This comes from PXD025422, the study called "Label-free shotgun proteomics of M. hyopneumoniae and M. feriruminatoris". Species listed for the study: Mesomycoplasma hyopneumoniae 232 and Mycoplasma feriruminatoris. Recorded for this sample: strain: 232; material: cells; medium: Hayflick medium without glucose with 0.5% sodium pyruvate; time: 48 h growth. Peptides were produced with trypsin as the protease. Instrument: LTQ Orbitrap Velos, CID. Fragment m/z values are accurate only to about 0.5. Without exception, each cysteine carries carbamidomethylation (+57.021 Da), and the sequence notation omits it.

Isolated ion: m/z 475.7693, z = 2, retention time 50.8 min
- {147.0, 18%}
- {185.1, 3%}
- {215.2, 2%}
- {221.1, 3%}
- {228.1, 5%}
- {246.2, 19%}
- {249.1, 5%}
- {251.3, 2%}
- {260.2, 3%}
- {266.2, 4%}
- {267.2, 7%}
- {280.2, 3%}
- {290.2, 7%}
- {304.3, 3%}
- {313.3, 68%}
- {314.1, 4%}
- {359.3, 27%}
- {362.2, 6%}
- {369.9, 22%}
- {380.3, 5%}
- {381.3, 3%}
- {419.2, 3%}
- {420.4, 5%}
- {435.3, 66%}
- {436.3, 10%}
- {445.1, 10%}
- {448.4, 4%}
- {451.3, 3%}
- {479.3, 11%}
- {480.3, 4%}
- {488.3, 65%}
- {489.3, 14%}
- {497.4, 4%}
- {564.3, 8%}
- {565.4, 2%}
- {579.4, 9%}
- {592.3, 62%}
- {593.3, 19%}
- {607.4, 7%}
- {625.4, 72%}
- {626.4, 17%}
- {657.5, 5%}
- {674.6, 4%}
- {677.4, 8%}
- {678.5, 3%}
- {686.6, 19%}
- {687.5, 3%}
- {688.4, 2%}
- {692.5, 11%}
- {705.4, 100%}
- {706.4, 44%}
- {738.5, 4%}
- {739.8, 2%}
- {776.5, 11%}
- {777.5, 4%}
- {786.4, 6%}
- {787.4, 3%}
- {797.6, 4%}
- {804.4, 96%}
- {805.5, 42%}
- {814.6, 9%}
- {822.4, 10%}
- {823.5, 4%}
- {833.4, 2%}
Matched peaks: y1 +K (147.0); y2 +V (246.2); y3 +L (359.3); y4 +E (488.3); y5 +H (625.4); y5++ (313.3); y6 +I (738.5); y6++ (369.9); b5 (592.3); b6 +L (705.4); b7 +V (804.4); y5-H2O (607.4); y7-NH3 (822.4); b7-H2O (786.4); a2 (185.1); a5 (564.3); a6 (677.4); a7 (776.5); y4 13C (489.3); b5 13C (593.3); y5 13C (626.4); b6 13C (706.4); b7 13C (805.5); y7-NH3 13C (823.5)
Candidate: (pyro)-QTIHELVK, 99%
Theoretical neutral mass: 949.5233 Da
Protein's organism: Mesomycoplasma hyopneumoniae
Residues whose order the peaks leave open: Q1-T2